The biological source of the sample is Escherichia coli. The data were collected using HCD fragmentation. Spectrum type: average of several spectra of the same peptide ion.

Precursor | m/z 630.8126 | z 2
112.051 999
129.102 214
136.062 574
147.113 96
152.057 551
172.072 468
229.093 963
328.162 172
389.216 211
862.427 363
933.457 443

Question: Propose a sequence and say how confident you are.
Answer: NGGVAGN[+0.9840]TTVNQK (prob. 0.95)

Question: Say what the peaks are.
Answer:
147.113 → y1
389.216 → y3
862.427 → y8
933.457 → y9
172.072 → b2
229.093 → b3
328.162 → b4
129.102 → y1-H2O

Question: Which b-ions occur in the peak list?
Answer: b2, b3 and b4.

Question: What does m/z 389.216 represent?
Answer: It is y3 at m/z 389.216: the last 3 residues (NQK), charge 1+.

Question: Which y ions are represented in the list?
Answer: y1, y3, y8 and y9.

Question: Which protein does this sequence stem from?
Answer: Antigen 43 (flu, P39180), residues 280 to 292.